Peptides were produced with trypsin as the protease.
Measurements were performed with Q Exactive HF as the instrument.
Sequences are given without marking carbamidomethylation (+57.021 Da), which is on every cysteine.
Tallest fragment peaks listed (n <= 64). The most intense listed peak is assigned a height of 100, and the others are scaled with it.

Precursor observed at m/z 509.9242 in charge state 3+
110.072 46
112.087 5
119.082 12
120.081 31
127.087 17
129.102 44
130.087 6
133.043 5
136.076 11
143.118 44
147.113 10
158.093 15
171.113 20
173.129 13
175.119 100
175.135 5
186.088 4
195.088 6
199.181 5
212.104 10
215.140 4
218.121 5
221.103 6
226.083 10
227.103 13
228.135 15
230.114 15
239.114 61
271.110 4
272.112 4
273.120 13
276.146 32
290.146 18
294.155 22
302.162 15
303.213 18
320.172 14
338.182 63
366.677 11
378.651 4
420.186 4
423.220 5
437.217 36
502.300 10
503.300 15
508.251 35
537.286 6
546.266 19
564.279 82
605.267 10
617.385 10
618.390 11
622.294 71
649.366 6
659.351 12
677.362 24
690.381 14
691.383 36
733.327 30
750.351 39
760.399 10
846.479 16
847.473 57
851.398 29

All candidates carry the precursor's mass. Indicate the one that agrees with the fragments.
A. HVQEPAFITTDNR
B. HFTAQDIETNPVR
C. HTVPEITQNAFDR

It is C, HTVPEITQNAFDR. A count of matched b and y ions gives 1 for A, 1 for B and 12 for C.

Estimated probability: 0.99
Identified fragments:
110.072,Imm-H
112.087,Imm-R-NH3
120.081,Imm-F
158.093,y1-NH3+
175.119,y1+
186.088,internal NA
212.104,internal TQ-H2O
215.140,internal IT
218.121,b4++
221.103,b2-H2O+
227.103,internal PE
230.114,internal TQ
239.114,b2+
273.120,y2-NH3+
290.146,y2+
320.172,b3-H2O+
338.182,b3+
366.677,y6-H2O++
420.186,y3-NH3+
437.217,y3+
508.251,y4+
546.266,b5-H2O+
564.279,b5+
605.267,y5-NH3+
622.294,y5+
649.366,a6+
659.351,b6-H2O+
677.362,b6+
733.327,y6-NH3+
750.351,y6+
760.399,b7-H2O+
851.398,y7+